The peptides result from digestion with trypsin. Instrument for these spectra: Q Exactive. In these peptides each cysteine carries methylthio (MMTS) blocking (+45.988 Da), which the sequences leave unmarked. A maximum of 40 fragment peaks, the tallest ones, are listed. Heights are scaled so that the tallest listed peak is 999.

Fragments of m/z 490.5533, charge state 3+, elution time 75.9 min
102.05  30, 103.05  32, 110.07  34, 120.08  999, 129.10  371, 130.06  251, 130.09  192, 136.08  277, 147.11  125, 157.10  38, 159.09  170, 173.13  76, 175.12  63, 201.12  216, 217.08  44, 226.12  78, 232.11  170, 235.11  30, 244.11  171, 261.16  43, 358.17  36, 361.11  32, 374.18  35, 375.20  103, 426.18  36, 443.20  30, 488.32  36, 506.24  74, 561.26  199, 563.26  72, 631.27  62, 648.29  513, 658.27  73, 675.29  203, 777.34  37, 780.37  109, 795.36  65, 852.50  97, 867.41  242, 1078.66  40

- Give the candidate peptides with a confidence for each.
  KNMDWFSGENNK
Reliability: 99%
Close rivals: none

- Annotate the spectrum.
  - imm. F, 120.08
- y6, 648.29
- y1-H2O, 129.10
- b5, 675.29
- y5, 561.26
- y1-NH3, 130.09
- y4-NH3^2, 244.11
- imm. W, 159.09
- y1, 147.11
- y3, 375.20
- b2-NH3, 226.12
- b5-NH3, 658.27
- y7, 795.36
- y6-NH3, 631.27
- y2, 261.16
- y3-NH3, 358.17
- b3, 374.18
- internal NMD, 361.11
- imm. E, 102.05
- internal FS, 235.11

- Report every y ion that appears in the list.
  y1, y2, y3, y5, y6 and y7.